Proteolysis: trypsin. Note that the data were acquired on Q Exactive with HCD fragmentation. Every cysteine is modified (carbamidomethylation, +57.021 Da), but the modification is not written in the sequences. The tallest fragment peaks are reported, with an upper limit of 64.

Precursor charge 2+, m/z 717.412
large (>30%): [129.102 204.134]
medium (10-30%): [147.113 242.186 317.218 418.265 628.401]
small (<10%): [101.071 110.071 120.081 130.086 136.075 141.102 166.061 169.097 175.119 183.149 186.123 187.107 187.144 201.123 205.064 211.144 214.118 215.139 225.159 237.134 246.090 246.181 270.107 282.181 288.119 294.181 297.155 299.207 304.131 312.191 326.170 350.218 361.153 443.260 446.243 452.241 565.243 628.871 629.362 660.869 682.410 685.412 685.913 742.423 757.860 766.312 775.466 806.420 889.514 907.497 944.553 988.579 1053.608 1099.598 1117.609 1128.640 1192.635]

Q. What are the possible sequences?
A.
  LKGM[+15.9949]VNFPITIGK | very strong

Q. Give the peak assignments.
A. 147.113 y1; 204.134 y2; 317.218 y3; 418.265 y4; 628.401 y6; 775.466 y7; 889.514 y8; 988.579 y9; 1192.635 y11; 660.869 y12^2+; 242.186 b2; 299.207 b3; 446.243 b4; 806.420 b7; 452.241 b8^2+; 1117.609 b10; 129.102 y1-18; 130.086 y1-17; 186.123 y2-18; 187.107 y2-17; 1128.640 y11-64; 628.871 y12-64^2+; 225.159 b2-17; 282.181 b3-17; 742.423 b7-64; 1053.608 b10-64; 1099.598 b10-18; 685.412 prec-64^2+; 294.181 internal PIT-18; 304.131 internal GM[+15.9949]V; 312.191 internal PIT; 361.153 internal M[+15.9949]VN; 120.081 imm F; 685.913 prec-64^2+ 13C

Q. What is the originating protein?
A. Glucose-1-phosphate adenylyltransferase, GlgD subunit (Cthe_3167, A3DK83, Acetivibrio thermocellus), residues 357 to 369.

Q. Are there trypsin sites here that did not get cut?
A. Missed cleavages: 1; C-terminal to K2.

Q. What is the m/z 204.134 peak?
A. At m/z 204.134: y2, corresponding to the last 2 residues (GK), charge 1+.

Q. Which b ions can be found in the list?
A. b2, b3, b4, b7, b8 and b10.